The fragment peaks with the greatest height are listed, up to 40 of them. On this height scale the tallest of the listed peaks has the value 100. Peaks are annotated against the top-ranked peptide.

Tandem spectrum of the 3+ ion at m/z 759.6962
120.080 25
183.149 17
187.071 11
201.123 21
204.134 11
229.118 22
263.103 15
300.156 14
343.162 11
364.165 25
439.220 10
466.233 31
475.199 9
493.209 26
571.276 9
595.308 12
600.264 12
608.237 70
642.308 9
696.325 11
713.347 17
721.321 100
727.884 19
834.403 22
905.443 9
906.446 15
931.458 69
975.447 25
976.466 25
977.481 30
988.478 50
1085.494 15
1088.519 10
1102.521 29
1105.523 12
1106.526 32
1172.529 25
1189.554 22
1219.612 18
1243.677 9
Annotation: 204.134: y2 +GK, 364.165: y3 +C[Carbamidomethyl], 493.209: y4 +E, 608.237: y5 +D, 721.321: y6 +L, 834.403: y7 +I, 931.458: y8 +P, 466.233: y8++, 988.478: y9 +G, 1102.521: y10 +N, 1189.554: y11 +S, 229.118: b2 +LD, 571.276: b5 +LND, 642.308: b6 +A, 713.347: b7 +A, 975.447: b9 +FD, 1088.519: b10 +L, 475.199: y4-H2O, 1085.494: y10-NH3, 1172.529: y11-NH3, 439.220: b4-NH3, 696.325: b7-NH3, 201.123: a2, 187.071: DA internal, 263.103: FD internal, 343.162: DLN internal, 120.080: Imm-F
Interpretation: LDLNDAAFDLSNGPILDEC[Carbamidomethyl]GK (prob. 99%)
Elemental formula: C97H153N25O36S
Theoretical neutral mass: 2276.0631 Da
Matched intensity: 76%
Bonds covered: 15 of 20
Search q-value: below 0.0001
Protein: LOW protein: ammonium transporter 1-like protein (KIW84_063833, A0A9D4WAW3)
Precursor neutral mass: 2276.067 Da

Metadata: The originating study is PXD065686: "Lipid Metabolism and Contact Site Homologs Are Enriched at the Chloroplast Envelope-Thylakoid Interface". The sample was taken from Lathyrus oleraceus. Sample details: material: chloroplast membrane fraction; extract: sucrose gradient membrane fraction, in-gel tryptic digest. Digested with trypsin. Tandem mass spectra were obtained on Orbitrap Eclipse.